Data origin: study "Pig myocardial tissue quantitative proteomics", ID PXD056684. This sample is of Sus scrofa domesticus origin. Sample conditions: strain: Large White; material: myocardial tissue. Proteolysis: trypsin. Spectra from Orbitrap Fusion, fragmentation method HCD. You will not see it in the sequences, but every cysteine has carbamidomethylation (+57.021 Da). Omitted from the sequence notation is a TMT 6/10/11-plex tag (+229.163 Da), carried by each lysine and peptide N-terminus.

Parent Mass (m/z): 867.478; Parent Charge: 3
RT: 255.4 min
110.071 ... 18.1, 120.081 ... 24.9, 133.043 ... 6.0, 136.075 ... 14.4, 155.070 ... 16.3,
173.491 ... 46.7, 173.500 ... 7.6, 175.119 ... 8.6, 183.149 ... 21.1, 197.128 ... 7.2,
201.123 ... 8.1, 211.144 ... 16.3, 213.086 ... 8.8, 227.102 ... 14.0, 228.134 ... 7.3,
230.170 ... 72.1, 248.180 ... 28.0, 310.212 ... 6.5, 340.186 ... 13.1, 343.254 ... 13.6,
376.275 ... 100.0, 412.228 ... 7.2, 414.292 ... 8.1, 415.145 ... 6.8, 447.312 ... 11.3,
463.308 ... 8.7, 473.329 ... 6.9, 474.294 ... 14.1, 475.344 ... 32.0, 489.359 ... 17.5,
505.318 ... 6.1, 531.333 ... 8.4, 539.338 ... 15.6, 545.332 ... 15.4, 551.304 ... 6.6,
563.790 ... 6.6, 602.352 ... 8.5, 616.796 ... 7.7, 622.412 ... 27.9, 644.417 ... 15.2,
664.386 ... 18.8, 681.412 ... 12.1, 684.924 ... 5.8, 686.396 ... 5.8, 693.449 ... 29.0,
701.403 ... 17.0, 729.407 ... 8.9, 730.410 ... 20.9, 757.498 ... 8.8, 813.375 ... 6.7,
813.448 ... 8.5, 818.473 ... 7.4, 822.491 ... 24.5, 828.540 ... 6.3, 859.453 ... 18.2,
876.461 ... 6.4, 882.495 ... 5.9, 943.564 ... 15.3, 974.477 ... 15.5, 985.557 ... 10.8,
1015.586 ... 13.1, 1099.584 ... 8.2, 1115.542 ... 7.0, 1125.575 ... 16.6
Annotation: 376.275: y_1 +K; 539.338: y_2 +Y; 531.333: b_3 +TTV; 644.417: b_4 +L; 757.498: b_5 +L; 828.540: b_6 +A; 943.564: b_7 +D; 120.081: imm(F); 136.075: imm(Y); 230.170: cleaved tag
Best hit: TTVLLADINDFSTVNDIYK [90%]
Mods: only the fixed ones
Backbone bonds with an ion: 7 of 18
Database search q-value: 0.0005
Organism: Sus scrofa
Order not fixed by the main ion series: T1-V3, I8-I17